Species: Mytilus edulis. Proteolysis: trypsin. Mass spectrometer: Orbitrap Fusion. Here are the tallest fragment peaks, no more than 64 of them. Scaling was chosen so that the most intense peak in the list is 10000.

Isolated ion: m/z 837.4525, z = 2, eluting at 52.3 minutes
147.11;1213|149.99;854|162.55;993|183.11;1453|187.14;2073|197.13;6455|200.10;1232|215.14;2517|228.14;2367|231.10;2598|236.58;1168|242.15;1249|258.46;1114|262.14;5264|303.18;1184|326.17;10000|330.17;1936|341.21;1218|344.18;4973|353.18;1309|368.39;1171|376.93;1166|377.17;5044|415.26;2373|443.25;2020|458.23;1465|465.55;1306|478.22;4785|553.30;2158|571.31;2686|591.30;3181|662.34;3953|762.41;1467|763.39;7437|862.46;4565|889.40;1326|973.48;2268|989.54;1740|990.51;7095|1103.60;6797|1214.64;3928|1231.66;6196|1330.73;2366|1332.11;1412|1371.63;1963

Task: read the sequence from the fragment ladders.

Precursor neutral mass is 1672.890 Da (m/z 837.4525, charge state 2+).

Here is the y series, read from the C-terminus and starting from water plus a proton (19.018):
y1 147.11: +128.09 = K
y2 262.14: +115.03 = D
y3 377.17: +115.03 = a mass that would fit D
y4 478.22: +101.05 = T
y5 591.30: +113.08 = L/I
y6 662.34: +71.04 = A
y7 763.39: +101.05 = T
y8 862.46: +99.07 = V
y9 990.51: +128.05 = Q
y10 1103.60: +113.09 = L/I
y11 1231.66: +128.06 = Q
y12 1330.73: +99.07 = V
Last y ion to whole peptide (MH+): 343.17 = a gap, left open

We read the b series from the N-terminus, starting from a proton (1.007):
b2 215.14: +214.13 = a gap (could be L/I + T, in either order)
b3 344.18: +129.04 = E
b4 443.25: +99.07 = V
b5 571.31: +128.06 = Q

These singly charged ions give only part of the sequence: [214.13 Da]EVQLQVTALT[115.03 Da]DK. L stands for leucine or isoleucine, which have the same mass.

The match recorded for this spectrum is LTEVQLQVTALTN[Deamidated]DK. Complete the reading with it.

214.13: LT, 214.132 by calculation
115.03: N[Deamidated], 115.027 by calculation
Whole peptide: calculated 1672.888 Da, measured 1672.890.

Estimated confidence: almost certain
Fragment assignments:
147.11 y1
187.14 a2
197.13 b2-H2O
215.14 b2
228.14 internal-VQ
231.10 internal-TE
242.15 internal-QL
262.14 y2
326.17 b3-H2O
344.18 b3
377.17 y3
415.26 a4
443.25 b4
458.23 internal-TEVQ
478.22 y4
553.30 b5-H2O
571.31 b5
591.30 y5
662.34 y6
763.39 y7
862.46 y8
990.51 y9
1103.60 y10
1214.64 y11-NH3
1231.66 y11
1330.73 y12